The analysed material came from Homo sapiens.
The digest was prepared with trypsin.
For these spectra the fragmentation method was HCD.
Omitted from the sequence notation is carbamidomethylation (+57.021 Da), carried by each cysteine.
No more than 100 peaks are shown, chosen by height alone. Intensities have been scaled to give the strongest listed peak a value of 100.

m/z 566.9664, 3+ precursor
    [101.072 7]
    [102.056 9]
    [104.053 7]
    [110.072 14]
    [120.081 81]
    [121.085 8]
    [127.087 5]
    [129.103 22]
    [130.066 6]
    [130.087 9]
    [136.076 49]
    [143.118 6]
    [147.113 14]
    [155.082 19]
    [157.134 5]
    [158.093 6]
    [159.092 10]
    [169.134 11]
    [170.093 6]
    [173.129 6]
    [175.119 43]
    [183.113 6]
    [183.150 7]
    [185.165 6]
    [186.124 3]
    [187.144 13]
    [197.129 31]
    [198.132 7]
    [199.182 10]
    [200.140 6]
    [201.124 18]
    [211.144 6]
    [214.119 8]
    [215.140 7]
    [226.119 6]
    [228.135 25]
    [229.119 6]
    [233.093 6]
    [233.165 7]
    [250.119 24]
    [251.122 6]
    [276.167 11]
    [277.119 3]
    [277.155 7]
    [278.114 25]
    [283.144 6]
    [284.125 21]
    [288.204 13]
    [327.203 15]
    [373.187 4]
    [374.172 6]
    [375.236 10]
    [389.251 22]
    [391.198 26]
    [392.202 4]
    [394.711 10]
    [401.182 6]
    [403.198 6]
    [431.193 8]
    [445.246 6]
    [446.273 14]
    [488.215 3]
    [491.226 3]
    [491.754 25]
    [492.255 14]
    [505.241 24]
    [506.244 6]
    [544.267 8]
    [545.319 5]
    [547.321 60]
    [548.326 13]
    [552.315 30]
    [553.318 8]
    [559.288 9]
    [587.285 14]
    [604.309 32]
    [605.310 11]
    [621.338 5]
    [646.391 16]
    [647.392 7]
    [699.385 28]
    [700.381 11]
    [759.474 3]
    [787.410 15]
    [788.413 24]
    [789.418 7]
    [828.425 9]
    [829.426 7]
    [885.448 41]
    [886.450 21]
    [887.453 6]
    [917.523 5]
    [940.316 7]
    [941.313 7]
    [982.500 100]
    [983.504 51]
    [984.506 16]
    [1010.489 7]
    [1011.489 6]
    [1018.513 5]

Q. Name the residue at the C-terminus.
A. Arginine (R).

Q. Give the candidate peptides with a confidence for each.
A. NYLNVLPGEFYITR
Conf.: 99%

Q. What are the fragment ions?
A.
mz,ion
175.12,y_1
276.17,y_2
389.25,y_3
552.32,y_4
699.39,y_5
828.43,y_6
885.45,y_7
982.50,y_8
491.75,y_8(2+)
278.11,b_2
391.20,b_3
505.24,b_4
604.31,b_5
158.09,y_1-NH3
186.12,y_3-H2O(2+)
373.19,b_3-H2O
374.17,b_3-NH3
488.22,b_4-NH3
587.29,b_5-NH3
250.12,a_2
127.09,int. PG-CO
155.08,int. PG
183.15,int. LP-CO
187.14,int. IT-CO
197.13,int. IT-H2O
200.14,int. LN-CO
211.14,int. LP
214.12,int. NV
215.14,int. IT
228.14,int. LN
277.12,int. EF
277.16,int. YL
284.13,int. PGE
327.20,int. LNV
431.19,int. PGEF
102.06,immonium E
120.08,immonium F
136.08,immonium Y
121.09,immonium F M+1
198.13,int. IT-H2O M+1
251.12,a_2 M+1
392.20,b_3 M+1
492.26,y_8(2+) M+1
506.24,b_4 M+1
553.32,y_4 M+1
605.31,b_5 M+1
829.43,y_6 M+1
886.45,y_7 M+1
887.45,y_7 M+2
983.50,y_8 M+1
984.51,y_8 M+2

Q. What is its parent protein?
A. Ferry endosomal RAB5 effector complex subunit 3 (FERRY3, Q9NQ89), residues 406 to 419.

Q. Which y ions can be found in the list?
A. y1, y2, y3, y4, y5, y6, y7 and y8.